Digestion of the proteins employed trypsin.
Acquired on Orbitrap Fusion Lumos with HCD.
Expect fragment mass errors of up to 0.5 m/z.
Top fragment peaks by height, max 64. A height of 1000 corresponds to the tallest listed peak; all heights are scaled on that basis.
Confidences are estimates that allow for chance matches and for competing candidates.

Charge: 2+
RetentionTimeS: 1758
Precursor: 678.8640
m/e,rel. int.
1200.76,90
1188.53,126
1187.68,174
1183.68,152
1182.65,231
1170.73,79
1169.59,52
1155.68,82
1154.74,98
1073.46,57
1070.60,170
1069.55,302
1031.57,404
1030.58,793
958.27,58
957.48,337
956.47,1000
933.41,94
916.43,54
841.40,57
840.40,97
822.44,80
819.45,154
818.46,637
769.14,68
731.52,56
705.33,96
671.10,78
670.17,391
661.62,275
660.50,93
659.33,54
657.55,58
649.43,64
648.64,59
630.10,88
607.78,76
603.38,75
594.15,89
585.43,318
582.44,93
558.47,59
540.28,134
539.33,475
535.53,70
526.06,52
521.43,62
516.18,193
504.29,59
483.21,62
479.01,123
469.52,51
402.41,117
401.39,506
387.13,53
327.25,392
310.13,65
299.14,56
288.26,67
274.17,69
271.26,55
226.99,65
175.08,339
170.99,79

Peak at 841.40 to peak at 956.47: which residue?
Peak-to-peak difference 115.07; matches aspartate (D), residue mass 115.03.

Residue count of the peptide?
12 residues long.

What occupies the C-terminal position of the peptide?
R (arginine).

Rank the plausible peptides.
GIRPDSQSDIIR, probability 99%

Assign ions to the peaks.
m/z 175.08: y(1)
m/z 288.26: y(2)
m/z 401.39: y(3)
m/z 603.38: y(5)
m/z 731.52: y(6)
m/z 818.46: y(7)
m/z 933.41: y(8)
m/z 1030.58: y(9)
m/z 594.15: y(10)^2
m/z 170.99: b(2)
m/z 327.25: b(3)
m/z 539.33: b(5)
m/z 841.40: b(8)
m/z 956.47: b(9)
m/z 479.01: b(9)^2
m/z 1069.55: b(10)
m/z 1182.65: b(11)
m/z 271.26: y(2)-NH3
m/z 916.43: y(8)-NH3
m/z 1169.59: y(10)-NH3
m/z 310.13: b(3)-NH3
m/z 521.43: b(5)-H2O
m/z 299.14: a(3)
m/z 516.18: y(4) or y(9)^2
m/z 670.17: prec-H2O^2
m/z 402.41: y(3) M+1
m/z 540.28: b(5) M+1
m/z 819.45: y(7) M+1
m/z 957.48: b(9) M+1
m/z 1031.57: y(9) M+1
m/z 1070.60: b(10) M+1
m/z 1183.68: b(11) M+1

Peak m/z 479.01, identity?
m/z 479.01 is labelled b(9)^2, which refers to the first 9 residues (GIRPDSQSD), charge 2+.